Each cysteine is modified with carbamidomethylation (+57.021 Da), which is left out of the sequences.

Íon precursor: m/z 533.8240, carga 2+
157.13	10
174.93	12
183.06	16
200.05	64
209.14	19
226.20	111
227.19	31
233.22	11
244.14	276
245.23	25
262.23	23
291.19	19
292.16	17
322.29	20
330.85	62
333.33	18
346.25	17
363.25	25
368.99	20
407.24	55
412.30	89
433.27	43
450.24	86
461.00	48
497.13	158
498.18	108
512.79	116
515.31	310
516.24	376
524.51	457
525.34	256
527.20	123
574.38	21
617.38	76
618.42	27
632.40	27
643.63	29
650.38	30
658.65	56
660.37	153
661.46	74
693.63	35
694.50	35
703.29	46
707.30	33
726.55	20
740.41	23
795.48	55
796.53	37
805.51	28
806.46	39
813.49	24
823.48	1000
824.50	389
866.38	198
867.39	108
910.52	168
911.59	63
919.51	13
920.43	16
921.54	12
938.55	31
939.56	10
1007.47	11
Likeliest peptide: RPPVPLYPK (99%)
Mods: none
Error: -0.1 ppm
Backbone bonds with an ion: 5 of 8
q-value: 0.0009
Precursor neutral mass: 1065.633 Da
Residues whose order the peaks leave open: P3-V4, P5-L6, P8-K9
Ions assigned: 226.20 is a2+ or y2-H2O+ | 244.14 is y2+ | 407.24 is y3+ | 412.30 is b7++ | 433.27 is b4-NH3+ | 450.24 is b4+ | 524.51 is p-H2O++ | 617.38 is y5+ | 618.42 is y5+ M+1 | 632.40 is a6+ | 660.37 is b6+ | 661.46 is b6+ M+1 | 805.51 is b7-H2O+ | 806.46 is b7-NH3+ | 813.49 is y7+ | 823.48 is b7+ | 824.50 is b7+ M+1 | 910.52 is y8+ | 911.59 is y8+ M+1

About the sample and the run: organism=Arabidopsis thaliana. The proteins had been digested by trypsin. Analysis was carried out on LTQ Orbitrap Velos. MS2 resolution: low (0.5 m/z tolerance).